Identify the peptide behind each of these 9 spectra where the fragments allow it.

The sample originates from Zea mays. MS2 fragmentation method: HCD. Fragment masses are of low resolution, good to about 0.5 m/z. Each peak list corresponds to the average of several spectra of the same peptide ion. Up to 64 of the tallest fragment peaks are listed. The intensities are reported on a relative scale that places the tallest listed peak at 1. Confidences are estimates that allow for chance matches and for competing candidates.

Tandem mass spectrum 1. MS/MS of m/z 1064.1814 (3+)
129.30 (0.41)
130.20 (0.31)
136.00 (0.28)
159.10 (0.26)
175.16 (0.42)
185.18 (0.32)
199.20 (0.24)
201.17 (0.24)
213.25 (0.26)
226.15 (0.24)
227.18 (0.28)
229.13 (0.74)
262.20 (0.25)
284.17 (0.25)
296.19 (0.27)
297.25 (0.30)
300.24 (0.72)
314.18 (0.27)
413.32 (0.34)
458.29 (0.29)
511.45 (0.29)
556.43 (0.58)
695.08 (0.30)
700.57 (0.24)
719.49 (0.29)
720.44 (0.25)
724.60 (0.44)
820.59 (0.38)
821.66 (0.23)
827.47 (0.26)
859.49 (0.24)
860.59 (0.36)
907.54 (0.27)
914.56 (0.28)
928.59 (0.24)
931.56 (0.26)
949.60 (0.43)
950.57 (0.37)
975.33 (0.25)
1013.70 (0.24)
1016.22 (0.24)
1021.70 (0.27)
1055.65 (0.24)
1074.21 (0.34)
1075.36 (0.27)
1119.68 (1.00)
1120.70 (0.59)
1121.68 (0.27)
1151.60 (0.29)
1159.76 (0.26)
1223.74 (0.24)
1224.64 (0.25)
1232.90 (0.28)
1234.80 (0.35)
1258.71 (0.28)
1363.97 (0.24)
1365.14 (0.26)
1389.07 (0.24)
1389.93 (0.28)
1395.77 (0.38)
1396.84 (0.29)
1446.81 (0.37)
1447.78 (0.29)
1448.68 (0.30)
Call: NNAIVC[+57.0215]N[+0.9840]IGHFDNEIDMLGLETYPGVKR
Est. probability: 0.50
Other contenders: NNAIVC[+57.0215]NIGHFDN[+0.9840]EIDMLGLETYPGVKR (confidence 0.50)
The doubt is over which residue is modified.
Fragment ions for the first candidate: 136.00 (imm(Y)), 175.16 (y1), 201.17 (a2), 229.13 (b2), 300.24 (b3), 413.32 (b4), 556.43 (y5), 719.49 (y6), 820.59 (y7), 821.66 (y7 iso1), 914.56 (b16++), 931.56 (y8-H2O), 949.60 (y8), 1119.68 (y10), 1120.70 (y10 iso1), 1224.64 (b11-NH3), 1232.90 (y11), 1389.93 (y24++)

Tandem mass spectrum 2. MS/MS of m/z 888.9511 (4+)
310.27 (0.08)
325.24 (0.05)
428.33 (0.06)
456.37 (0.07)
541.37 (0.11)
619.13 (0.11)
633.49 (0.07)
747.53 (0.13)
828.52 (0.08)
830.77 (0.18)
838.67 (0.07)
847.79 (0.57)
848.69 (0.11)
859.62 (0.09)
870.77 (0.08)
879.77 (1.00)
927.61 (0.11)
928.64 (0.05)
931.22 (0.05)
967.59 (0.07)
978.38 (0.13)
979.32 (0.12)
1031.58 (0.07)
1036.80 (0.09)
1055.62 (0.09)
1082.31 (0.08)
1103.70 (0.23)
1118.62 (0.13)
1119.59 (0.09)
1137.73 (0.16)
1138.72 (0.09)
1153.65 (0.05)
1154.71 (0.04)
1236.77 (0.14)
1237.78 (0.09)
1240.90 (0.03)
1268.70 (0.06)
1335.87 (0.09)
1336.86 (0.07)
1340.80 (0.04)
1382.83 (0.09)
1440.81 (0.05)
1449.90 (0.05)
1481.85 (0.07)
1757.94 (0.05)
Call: MNPLVSVLHLYDVVNTPGVTADVSHM[+15.9949]DTSAVVR
Est. probability: 0.90
Other contenders: none close
Cleavages seen: 10 of 32
Fragment ions: 325.24 (b3-H2O), 456.37 (b4), 747.53 (y7), 830.77 (y16++), 847.79 (b15++), 870.77 (y17-H2O++), 879.77 (y17++), 978.38 (y19-H2O++ or y19-NH3++), 1031.58 (y9), 1036.80 (y20++), 1103.70 (y31+++), 1118.62 (y10), 1119.59 (y10 iso1), 1382.83 (b12), 1481.85 (b13), 1757.94 (y17)

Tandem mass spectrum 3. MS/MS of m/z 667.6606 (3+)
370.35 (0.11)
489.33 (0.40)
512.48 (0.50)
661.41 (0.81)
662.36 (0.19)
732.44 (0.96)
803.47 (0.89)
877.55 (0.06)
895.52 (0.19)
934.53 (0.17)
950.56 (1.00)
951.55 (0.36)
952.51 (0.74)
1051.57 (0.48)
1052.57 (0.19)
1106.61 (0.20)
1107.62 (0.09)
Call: PGSTHTSVQGVFAAGDVQDK
Est. probability: 0.90
Other contenders: none close
Cleavages seen: 6 of 19
Fragment ions: 489.33 (y4), 661.41 (y6), 662.36 (y6 iso1), 732.44 (y7), 803.47 (y8), 877.55 (b9-H2O), 895.52 (b9), 934.53 (b10-H2O), 950.56 (y9), 951.55 (y9 iso1), 952.51 (b10 or y19++), 1051.57 (b11), 1052.57 (b11 iso1), 1106.61 (y11), 1107.62 (y11 iso1)

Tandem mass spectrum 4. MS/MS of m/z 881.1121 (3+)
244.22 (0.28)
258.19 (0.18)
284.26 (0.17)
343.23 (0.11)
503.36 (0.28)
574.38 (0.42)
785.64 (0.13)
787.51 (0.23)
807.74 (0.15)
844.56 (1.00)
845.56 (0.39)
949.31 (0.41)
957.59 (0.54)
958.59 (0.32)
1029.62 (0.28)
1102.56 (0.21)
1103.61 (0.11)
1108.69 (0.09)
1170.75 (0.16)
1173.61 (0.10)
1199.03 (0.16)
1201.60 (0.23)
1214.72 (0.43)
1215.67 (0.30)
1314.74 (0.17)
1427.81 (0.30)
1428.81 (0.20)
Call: LLGSGSDDVREQAVWALGNVAGDSPK
Est. probability: 0.90
Other contenders: none close
Cleavages seen: 9 of 25
Fragment ions: 244.22 (y2), 284.26 (b3), 343.23 (a4), 503.36 (y5), 574.38 (y6), 787.51 (y8), 807.74 (b15++), 844.56 (y9 or b9), 949.31 (y18++), 957.59 (y10), 958.59 (y10 iso1), 1170.75 (y23-H2O++), 1214.72 (y12), 1215.67 (y12 iso1), 1427.81 (b14), 1428.81 (b14 iso1)

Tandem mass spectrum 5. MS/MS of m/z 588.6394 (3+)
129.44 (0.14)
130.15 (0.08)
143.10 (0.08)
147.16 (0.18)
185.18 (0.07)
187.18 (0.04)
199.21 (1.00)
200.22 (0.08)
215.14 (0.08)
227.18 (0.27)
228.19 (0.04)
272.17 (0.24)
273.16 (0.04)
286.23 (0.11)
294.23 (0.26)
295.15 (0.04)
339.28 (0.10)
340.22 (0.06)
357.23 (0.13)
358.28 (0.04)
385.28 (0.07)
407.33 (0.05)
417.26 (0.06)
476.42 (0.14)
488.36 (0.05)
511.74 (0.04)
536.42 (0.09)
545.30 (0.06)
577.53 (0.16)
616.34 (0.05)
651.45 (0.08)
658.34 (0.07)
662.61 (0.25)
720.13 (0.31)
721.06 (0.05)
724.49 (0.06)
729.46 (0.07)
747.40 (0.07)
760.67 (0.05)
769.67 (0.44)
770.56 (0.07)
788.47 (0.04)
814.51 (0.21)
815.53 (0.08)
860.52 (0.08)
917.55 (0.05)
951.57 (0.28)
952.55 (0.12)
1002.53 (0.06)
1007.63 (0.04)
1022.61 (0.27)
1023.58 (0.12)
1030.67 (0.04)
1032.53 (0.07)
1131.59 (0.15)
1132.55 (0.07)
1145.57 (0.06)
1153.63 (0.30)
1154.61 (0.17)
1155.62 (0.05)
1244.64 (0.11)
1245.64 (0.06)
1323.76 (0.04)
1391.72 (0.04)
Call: LIVDGIMAHYDEIFK
Est. probability: 0.99
Other contenders: none close
Cleavages seen: 11 of 14
Fragment ions: 130.15 (y1-NH3), 147.16 (y1), 199.21 (a2), 227.18 (b2), 294.23 (y2), 511.74 (y8++), 536.42 (y4), 577.53 (y9++), 651.45 (y5), 662.61 (y11++), 720.13 (y12++), 724.49 (b7-H2O), 769.67 (y13++), 814.51 (y6), 815.53 (y6 iso1), 951.57 (y7), 952.55 (y7 iso1), 1022.61 (y8), 1023.58 (y8 iso1), 1153.63 (y9), 1154.61 (y9 iso1), 1323.76 (y11)

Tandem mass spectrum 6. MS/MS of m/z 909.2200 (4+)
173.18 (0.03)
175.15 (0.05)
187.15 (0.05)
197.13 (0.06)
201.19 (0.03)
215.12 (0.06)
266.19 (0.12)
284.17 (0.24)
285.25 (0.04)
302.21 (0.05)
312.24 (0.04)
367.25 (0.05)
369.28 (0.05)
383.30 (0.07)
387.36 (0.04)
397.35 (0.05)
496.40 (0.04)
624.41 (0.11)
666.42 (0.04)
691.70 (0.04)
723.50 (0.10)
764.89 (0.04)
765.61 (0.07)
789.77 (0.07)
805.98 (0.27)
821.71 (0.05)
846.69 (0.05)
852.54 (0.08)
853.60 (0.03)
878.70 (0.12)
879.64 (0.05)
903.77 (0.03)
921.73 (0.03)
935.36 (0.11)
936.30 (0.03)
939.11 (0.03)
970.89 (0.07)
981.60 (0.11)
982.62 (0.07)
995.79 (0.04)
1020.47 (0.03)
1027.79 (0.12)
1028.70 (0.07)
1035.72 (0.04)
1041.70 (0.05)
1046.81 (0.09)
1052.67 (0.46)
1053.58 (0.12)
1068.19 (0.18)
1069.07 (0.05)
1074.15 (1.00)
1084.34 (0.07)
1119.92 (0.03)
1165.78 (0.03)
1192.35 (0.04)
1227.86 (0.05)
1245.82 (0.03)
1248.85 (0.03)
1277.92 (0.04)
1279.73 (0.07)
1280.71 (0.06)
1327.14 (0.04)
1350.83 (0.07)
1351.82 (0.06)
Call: LTSLPPGDSIVVASSFSHM[+15.9949]LN[+0.9840]LANLAEEVQIAHR
Est. probability: 0.55
Other contenders: LTSLPPGDSIVVASSFSHM[+15.9949]LNLAN[+0.9840]LAEEVQIAHR (confidence 0.40)
The doubt is over which residue is modified.
Fragment ions for the first candidate: 175.15 (y1), 187.15 (a2), 197.13 (b2-H2O), 215.12 (b2), 284.17 (b3-H2O), 302.21 (b3), 312.24 (y2), 383.30 (y3), 387.36 (a4), 397.35 (b4-H2O), 496.40 (y4), 624.41 (y5), 666.42 (b7), 723.50 (y6), 852.54 (y7), 853.60 (y7 iso1), 981.60 (y8 or b10), 1052.67 (y9), 1053.58 (y9 iso1), 1074.15 (y30+++), 1165.78 (y10), 1277.92 (y23++), 1279.73 (y11), 1280.71 (y11 iso1), 1350.83 (y12), 1351.82 (y12 iso1)

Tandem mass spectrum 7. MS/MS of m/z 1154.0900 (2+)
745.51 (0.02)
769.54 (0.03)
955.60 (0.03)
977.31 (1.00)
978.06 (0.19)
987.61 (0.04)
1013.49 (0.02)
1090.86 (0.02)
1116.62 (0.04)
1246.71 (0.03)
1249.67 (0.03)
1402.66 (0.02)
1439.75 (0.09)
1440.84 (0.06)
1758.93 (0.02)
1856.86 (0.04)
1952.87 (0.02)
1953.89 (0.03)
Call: LIGAPPGYVGHEEGGQLTEQVR
Est. probability: 0.90
Other contenders: none close
Cleavages seen: 6 of 21
Fragment ions: 745.51 (y6), 769.54 (b8), 977.31 (y18++), 987.61 (y9), 1116.62 (y10), 1439.75 (y13), 1440.84 (y13 iso1)

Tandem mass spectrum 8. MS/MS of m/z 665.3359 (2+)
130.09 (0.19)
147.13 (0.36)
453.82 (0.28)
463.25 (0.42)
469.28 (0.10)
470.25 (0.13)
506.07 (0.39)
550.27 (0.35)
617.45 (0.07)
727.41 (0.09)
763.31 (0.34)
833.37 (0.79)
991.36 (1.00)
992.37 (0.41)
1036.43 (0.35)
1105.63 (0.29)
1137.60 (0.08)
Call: QPIGTAAQGTEEK
Est. probability: 0.90
Other contenders: none close
Cleavages seen: 4 of 12
Fragment ions: 130.09 (y1-NH3), 147.13 (y1), 469.28 (a5), 506.07 (y4), 550.27 (b6-H2O), 833.37 (y8), 991.36 (y10), 992.37 (y10 iso1), 1036.43 (b11-H2O)

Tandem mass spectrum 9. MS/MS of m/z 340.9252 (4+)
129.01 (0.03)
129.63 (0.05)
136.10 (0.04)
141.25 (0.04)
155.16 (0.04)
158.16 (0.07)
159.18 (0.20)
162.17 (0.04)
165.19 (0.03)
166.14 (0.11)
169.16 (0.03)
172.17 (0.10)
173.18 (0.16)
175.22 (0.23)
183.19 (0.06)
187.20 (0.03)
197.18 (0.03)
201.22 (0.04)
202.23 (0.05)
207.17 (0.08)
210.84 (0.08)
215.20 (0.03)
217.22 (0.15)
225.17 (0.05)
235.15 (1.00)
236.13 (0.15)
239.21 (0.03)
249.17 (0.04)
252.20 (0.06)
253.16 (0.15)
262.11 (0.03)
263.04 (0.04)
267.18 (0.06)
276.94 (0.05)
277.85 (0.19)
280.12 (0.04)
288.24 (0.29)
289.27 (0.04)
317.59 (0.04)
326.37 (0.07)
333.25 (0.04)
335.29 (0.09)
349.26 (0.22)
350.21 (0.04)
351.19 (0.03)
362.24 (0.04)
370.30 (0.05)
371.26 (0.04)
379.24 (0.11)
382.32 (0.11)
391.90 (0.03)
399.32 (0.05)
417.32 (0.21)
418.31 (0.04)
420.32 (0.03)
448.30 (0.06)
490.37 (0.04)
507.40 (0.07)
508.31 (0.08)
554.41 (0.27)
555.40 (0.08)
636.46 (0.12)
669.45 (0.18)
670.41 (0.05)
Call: PHNVMIDHELR
Est. probability: 0.99
Other contenders: none close
Cleavages seen: 8 of 10
Fragment ions: 175.22 (y1), 207.17 (a2), 217.22 (b2-H2O), 235.15 (b2), 277.85 (y4++), 288.24 (y2), 335.29 (y5++), 349.26 (b3), 350.21 (b3 iso1), 399.32 (y3-H2O), 417.32 (y3), 418.31 (y3 iso1), 448.30 (b4), 554.41 (y4), 555.40 (y4 iso1), 669.45 (y5), 670.41 (y5 iso1)